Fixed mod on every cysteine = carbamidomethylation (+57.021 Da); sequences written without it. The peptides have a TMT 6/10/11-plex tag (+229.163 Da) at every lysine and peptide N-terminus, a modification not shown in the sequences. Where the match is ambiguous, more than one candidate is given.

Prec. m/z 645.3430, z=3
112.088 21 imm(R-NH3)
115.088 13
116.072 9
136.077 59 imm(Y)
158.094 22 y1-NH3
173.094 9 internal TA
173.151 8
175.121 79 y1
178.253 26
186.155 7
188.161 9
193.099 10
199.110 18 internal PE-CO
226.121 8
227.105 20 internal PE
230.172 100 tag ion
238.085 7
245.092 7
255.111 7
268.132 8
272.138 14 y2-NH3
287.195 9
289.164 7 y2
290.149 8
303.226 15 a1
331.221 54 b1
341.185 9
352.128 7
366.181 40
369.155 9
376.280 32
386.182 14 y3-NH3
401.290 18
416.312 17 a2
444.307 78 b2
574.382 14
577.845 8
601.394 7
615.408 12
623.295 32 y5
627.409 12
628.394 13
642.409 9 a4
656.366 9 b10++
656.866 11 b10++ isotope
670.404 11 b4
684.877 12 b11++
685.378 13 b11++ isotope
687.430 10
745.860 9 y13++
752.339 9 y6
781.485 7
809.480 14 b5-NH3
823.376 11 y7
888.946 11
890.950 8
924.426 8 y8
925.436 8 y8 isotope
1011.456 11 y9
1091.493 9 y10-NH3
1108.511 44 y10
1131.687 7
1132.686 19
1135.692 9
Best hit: TLPERPSTAEGYNNR
Confidence: 0.99
Mods: only the fixed ones
Chemical formula: C79[13C]4H133N24[15N]O28
Precursor mass error: +11.1 ppm
Share of listed intensity explained: 66%
Cleavages seen: 12 of 14
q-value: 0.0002
Source protein: Uncharacterized protein (Dhaf_0672, B8FVV1)
Protein's organism: Desulfitobacterium hafniense
Precursor neutral mass: 1933.007 Da
Order not fixed by the main ion series: P3-E4, Y12-N13

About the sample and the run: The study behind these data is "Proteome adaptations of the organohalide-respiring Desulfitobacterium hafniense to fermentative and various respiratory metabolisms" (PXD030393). The sample originates from Desulfitobacterium hafniense DCB-2. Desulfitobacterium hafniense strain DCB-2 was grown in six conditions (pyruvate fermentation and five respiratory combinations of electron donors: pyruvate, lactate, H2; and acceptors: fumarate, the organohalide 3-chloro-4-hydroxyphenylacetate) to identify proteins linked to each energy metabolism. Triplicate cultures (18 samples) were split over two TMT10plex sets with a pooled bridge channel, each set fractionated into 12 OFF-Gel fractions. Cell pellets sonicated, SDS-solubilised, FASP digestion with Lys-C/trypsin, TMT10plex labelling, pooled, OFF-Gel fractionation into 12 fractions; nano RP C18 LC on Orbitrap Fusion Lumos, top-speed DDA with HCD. The sample was digested using trypsin. Tandem mass spectra were obtained on Orbitrap Fusion Lumos by means of HCD fragmentation.